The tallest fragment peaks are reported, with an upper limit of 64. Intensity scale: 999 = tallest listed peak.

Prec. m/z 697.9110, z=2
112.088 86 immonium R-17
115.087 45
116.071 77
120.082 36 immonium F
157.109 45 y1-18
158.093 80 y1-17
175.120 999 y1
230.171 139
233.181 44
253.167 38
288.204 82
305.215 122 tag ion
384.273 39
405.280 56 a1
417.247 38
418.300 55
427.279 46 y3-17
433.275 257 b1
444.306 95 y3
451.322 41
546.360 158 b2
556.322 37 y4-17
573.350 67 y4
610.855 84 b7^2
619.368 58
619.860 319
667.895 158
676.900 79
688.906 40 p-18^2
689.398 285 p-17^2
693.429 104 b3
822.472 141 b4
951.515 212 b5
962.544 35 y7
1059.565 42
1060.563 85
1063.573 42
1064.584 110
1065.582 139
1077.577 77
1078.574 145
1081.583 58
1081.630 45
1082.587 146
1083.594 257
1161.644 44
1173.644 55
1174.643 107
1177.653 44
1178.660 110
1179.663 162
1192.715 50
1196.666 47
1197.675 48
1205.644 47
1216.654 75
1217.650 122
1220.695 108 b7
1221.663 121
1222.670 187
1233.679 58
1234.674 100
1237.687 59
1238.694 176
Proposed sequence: (tmtpro)-QLFEELRR
Match probability: 99%
Could also be: none close
Modified residues: a TMTpro tag on the N-terminus
Elemental formula: C56[13C]7H104N16[15N]2O17
Monoisotopic mass: 1393.8002 Da
Explained intensity: 44%
Bonds covered: 6 of 7
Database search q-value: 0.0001
Precursor neutral mass: 1393.807 Da

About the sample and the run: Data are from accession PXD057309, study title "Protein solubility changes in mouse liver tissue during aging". Taxon: Mus musculus. Sample details: run type: fraction series; material: liver; fraction: 48. Protein digestion was performed with trypsin. For these measurements the instrument was Orbitrap Exploris 480 and fragmentation was done by HCD.